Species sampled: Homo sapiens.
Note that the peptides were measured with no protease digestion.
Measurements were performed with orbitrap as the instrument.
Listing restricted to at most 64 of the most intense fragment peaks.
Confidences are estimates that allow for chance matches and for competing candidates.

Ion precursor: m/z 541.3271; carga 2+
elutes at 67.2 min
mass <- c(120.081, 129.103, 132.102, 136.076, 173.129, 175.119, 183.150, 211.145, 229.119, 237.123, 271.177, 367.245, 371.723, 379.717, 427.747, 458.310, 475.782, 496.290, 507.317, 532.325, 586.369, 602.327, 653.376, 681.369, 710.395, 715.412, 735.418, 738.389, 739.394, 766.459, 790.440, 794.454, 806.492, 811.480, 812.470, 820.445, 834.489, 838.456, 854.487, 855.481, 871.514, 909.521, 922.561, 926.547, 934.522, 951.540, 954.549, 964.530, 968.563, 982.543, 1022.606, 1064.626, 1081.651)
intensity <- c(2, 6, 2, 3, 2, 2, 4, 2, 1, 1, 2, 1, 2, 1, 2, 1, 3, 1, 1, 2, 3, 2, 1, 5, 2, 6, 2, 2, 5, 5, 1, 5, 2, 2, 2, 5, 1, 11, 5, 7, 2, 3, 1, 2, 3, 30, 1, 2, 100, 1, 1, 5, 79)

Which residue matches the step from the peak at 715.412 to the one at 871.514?
A difference of 156.102 is observed; it matches arginine (R), residue mass 156.101.

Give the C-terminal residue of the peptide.
The residue is leucine or isoleucine (L/I).

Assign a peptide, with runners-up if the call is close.
IPREQGLRL, almost certain, 99%

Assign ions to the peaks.
968.563 y8, 1081.651 parent, 951.540 y8-NH3, 715.412 y6, 794.454 b7, 766.459 a7, 854.487 y7-NH3, 681.369 b6, 183.150 a2, 475.782 b8 2+, 586.369 y5, 271.177 y2-NH3, 871.514 y7, 132.102 y1, 211.145 b2, 532.325 parent-H2O 2+, 427.747 y7-NH3 2+, 653.376 a6, 496.290 b4, 458.310 y4, 367.245 b3

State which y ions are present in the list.
y1, y4, y5, y6, y7 and y8.